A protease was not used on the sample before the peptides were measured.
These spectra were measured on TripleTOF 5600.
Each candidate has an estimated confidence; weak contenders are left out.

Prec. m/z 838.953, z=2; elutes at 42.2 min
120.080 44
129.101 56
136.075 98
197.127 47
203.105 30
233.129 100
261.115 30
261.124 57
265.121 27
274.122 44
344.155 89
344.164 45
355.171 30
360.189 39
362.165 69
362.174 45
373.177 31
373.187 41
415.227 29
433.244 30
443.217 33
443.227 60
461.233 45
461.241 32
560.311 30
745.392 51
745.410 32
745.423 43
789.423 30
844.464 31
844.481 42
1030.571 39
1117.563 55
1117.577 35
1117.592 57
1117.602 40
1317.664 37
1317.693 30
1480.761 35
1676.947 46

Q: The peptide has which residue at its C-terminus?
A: E, that is, glutamate.

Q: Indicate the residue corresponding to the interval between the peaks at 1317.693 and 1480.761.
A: Subtraction gives 163.068, which matches the residue mass of tyrosine (Y) (163.063).

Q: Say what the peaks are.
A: 745.410 -> y7, 844.481 -> y8 +V, 1030.571 -> y9 +W, 1117.592 -> y10 +S, 1317.693 -> y12 +TV, 1480.761 -> y13 +Y, 789.423 -> y14^2 +P, 197.127 -> b2 +VP, 360.189 -> b3 +Y, 461.241 -> b4 +T, 560.311 -> b5 +V, 443.227 -> b4-H2O, 433.244 -> a4, 344.164 -> int(PYT-H2O), 362.174 -> int(PYT), 373.187 -> int(VSW), 136.075 -> imm(Y)

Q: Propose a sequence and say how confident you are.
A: VPYTVSWVKLLEGGE, 99%